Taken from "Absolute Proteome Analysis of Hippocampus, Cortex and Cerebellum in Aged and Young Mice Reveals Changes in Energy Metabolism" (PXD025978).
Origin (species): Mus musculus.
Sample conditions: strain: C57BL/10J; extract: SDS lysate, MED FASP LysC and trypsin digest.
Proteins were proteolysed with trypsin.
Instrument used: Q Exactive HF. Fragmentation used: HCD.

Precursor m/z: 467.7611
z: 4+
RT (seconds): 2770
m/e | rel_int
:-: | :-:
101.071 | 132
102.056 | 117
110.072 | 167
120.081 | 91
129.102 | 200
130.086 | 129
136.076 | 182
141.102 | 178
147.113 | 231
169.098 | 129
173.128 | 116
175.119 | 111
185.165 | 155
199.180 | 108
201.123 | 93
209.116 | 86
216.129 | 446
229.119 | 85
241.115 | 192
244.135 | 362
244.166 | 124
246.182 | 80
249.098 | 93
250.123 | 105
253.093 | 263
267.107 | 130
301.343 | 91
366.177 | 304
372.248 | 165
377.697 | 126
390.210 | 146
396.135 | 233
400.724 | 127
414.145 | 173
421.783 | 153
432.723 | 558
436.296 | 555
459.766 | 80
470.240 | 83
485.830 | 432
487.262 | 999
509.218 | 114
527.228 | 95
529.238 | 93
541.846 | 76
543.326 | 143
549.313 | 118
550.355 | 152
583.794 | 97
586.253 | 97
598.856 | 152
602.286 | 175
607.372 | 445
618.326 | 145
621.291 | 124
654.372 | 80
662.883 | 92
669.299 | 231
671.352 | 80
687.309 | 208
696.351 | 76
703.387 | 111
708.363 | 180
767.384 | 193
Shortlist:
- EHM(ox)IQNEVSILRRVK, probability 0.99
PTMs: oxidation on M3; Molecular formula: C79H138N26O24S; Calculated mass: 1867.0098 Da; Error: +2.9 ppm; Share of listed intensity explained: 32%; Backbone bonds with an ion: 9 of 14; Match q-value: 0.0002; Taxon: Mus musculus; Precursor neutral mass: 1867.015 Da
Assigned peaks:
ion	m/z
imm. Q	101.071
a1	102.056
imm. H	110.072
y1-H2O	129.102
y1-NH3	130.086
y1	147.113
y2	246.182
b2-H2O	249.098
b2	267.107
b3-H2O	396.135
b3	414.145
y7(2+)	436.296
y8(2+)	485.830
b4-H2O	509.218
b4	527.228
y9(2+)	550.355
y10-NH3(2+)	598.856
y10(2+)	607.372
y11-NH3(2+)	662.883
Probable second peptide in the scan: DHLYGTLDPNTR (3+, m/z 467.90): y1 175.119, b2 253.093, b3 366.177, y3 390.210, y4 487.262, b4 529.238, y5 602.286, b6 687.309